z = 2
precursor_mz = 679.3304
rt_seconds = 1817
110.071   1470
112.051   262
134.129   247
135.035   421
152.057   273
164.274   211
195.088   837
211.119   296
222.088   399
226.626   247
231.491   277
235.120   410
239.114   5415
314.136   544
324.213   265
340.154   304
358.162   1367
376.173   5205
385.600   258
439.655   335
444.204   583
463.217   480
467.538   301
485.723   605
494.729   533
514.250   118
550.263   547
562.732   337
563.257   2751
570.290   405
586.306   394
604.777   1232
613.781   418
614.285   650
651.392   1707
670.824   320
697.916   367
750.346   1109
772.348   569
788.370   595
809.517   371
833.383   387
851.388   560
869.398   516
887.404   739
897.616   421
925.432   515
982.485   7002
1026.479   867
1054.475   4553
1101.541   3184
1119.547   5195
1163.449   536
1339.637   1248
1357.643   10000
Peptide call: THHPISDHEATL, 0.50; alternatively THHPLSDHEATL, 0.50
Observed mass: 1356.646 Da
Matched peaks (first sequence):
110.071: imm H
211.119: a2
235.120: internal-HP
239.114: b2
358.162: b3-H2O
376.173: b3
463.217: b8++
550.263: internal-PISDH
563.257: b10++
570.290: y5
586.306: b5
604.777: b11-H2O++
613.781: b11++
772.348: y7
788.370: b7
925.432: b8
982.485: y9
1026.479: a9
1054.475: b9
1101.541: y10-H2O
1119.547: y10
1357.643: p

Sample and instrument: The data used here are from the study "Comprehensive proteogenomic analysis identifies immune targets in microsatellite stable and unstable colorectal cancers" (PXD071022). The sample was prepared from Homo sapiens. Frozen tumour tissue was homogenised and lysed in CHAPS. MHC I complexes were immunoprecipitated with W6/32, eluted with acid and peptides desalted on C18 stage tips. Runs used a nanoLC Aurora 25 cm C18 column with a 106 min gradient on an Orbitrap Ascend in DDA mode. Conditions of this sample: material: primary tumor tissue (colon); clinical group: colorectal adenocarcinoma; extract: HLA class I peptides (W6/32 immunoprecipitation). No enzymatic digestion preceded the measurement of these peptides. Tandem mass spectra were obtained on Orbitrap Ascend.